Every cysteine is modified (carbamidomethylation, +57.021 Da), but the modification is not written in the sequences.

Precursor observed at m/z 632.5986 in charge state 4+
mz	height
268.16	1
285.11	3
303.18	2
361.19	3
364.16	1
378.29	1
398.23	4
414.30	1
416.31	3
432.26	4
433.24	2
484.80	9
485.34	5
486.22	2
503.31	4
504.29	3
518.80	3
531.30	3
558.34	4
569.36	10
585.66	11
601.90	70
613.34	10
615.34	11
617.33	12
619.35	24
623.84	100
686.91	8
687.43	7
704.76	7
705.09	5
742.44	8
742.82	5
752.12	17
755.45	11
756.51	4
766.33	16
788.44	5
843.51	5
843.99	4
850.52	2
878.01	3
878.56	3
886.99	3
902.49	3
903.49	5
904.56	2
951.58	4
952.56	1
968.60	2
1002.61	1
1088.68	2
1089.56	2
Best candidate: FHLPLFPTTTIGSFPQTPEIRK (prob. 90%)
Chemical formula: C120H183N29O31 | Calculated mass: 2526.3635 Da | Error: +0.7 ppm | Matched intensity: 33% | Bonds covered: 9 of 21 | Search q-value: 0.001 | Source protein: 5-methyltetrahydropteroyltriglutamate--homocysteine methyltransferase (metE, A0A1E7YXM6) | Species: Acidithiobacillus caldus | Precursor neutral mass: 2526.365 Da | Residues whose order the peaks leave open: F1-H2, P4-F6, P7-T10, I11-G12, P15-E19, R21-K22
Annotation: 601.90 -> y10++, 755.45 -> b6, 585.66 -> y16-H2O+++, 569.36 -> b10-H2O++, 484.80 -> y8++, 686.91 -> y12++, 558.34 -> y9++, 756.51 -> b6 iso1, 398.23 -> b3, 886.99 -> y16++, 416.31 -> y3, 285.11 -> b2, 303.18 -> y2, 968.60 -> y8

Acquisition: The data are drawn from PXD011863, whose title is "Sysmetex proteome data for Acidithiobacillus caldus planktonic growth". Sample organism: Acidithiobacillus caldus. Part of a biomining project studying planktonic and mineral-attached (biofilm) cells of acidophilic bacteria during chalcopyrite bioleaching, alone or in combinations and inoculation orders. This dataset holds proteomes of planktonic Acidithiobacillus caldus cells. Sample details: material: planktonic cells. The enzyme used for digestion was trypsin. Spectra from LTQ Orbitrap Elite. Expect fragment mass errors of up to 0.5 m/z.